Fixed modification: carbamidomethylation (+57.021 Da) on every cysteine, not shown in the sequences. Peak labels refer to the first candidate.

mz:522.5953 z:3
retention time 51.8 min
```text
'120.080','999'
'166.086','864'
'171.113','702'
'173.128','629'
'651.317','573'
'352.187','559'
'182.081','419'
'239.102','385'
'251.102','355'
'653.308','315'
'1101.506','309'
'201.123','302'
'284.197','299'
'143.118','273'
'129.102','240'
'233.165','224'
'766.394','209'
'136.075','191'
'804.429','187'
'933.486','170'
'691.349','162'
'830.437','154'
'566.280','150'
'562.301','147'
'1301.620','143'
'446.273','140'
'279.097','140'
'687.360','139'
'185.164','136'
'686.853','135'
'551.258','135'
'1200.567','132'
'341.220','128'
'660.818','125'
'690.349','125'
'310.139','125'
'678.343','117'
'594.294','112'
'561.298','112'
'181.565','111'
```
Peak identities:
y1 +F	166.086
b2 +TV	201.123
b10^2	594.294
b11 +N	1301.620
b11^2	651.317
a2	173.128
imm. F	120.080
Match: TVDKSRWQEGNVF (0.90)
Error: +0.4 ppm; Matched intensity: 33%; Backbone bonds with an ion: 4 of 12; Organism: Homo sapiens

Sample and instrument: Source organism: Homo sapiens. enzyme=chymotrypsin. Setup: Orbitrap Eclipse, HCD.